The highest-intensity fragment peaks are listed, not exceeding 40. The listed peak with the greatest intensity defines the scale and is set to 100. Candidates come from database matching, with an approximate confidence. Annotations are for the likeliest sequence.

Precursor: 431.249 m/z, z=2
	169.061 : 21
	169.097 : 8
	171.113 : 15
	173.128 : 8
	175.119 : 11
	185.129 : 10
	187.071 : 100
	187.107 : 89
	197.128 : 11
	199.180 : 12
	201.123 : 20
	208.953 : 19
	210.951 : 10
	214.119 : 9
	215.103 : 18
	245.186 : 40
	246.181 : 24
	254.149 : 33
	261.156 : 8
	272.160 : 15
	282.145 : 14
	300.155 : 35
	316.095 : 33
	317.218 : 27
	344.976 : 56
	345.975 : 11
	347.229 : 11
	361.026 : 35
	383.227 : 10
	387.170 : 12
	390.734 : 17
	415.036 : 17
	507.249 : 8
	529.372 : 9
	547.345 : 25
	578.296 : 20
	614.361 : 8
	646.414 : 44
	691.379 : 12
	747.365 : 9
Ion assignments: y2 +NK (261.156) | y5 +AM[Oxidation]V (578.296) | y6 +I (691.379) | b2 +GL (171.113)
Suggested sequence: GLIAM[Oxidation]VNK (prob. 0.90)
PTMs: oxidation on M5 | Monoisotopic mass: 860.4790 Da | Bond coverage: 3 of 7 | From protein: Small ribosomal subunit protein uS15 (rpsO, O66594) | Location: 55-62 | Taxon: Aquifex aeolicus | Order taken from the database: G1-L2, A4-V6, N7-K8

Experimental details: Biological source: Aquifex aeolicus. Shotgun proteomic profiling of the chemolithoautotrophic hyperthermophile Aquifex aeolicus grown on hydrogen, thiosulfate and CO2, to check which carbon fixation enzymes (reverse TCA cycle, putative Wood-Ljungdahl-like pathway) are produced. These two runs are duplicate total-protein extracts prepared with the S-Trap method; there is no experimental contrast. Sample conditions: strain: VF5; material: cells; medium: SME mineral medium with thiosulfate under H2/CO2; time: late exponential phase; extract: total protein extract (5% SDS), S-Trap digestion. Digestion of the proteins employed trypsin. Instrument: Q Exactive; fragmentation: HCD.